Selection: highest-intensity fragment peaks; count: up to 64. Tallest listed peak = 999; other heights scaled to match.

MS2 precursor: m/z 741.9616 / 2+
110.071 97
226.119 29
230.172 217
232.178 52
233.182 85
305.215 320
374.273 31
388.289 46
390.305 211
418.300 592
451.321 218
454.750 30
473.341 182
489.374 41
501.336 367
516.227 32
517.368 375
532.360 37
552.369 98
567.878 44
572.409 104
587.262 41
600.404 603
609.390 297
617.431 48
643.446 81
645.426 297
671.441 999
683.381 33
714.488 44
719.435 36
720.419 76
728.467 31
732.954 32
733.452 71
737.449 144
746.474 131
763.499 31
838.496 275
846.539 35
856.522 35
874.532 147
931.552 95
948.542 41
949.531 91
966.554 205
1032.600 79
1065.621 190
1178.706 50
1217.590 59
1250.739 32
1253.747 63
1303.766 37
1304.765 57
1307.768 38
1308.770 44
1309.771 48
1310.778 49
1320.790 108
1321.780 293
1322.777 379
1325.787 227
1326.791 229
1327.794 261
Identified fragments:
418.300 → b1+
517.368 → b2+
305.215 → whole tag
645.426 → b3+
609.390 → y3+
838.496 → y5+
451.321 → y1+
390.305 → a1+
966.554 → y6+
1065.621 → y7+
874.532 → b5+
737.449 → y4+
746.474 → b4+
552.369 → y2+
931.552 → b6+
949.531 → y6-NH3+
1032.600 → b7+
720.419 → y4-NH3+
733.452 → precursor-NH3++
617.431 → a3+
948.542 → y6-H2O+
489.374 → a2+
719.435 → y4-H2O+
856.522 → b5-H2O+
846.539 → a5+
732.954 → precursor-H2O++
728.467 → b4-H2O+
Proposed peptide: (tmtpro)-LVQTQGTK(tmtpro)
Confidence in the match: very strong
Modifications: a TMTpro tag on the N-terminus and a TMTpro tag on K8; Molecular formula: C53[13C]14H117N13[15N]4O19; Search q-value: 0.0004; Taxon: Homo sapiens; Precursor neutral mass: 1481.909 Da; Order not fixed by the main ion series: none

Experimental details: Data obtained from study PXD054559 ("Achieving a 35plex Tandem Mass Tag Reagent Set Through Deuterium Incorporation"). Sample origin: Homo sapiens. Sample details: material: cells. The protein sample was treated with trypsin for digestion. The data were collected using HCD fragmentation.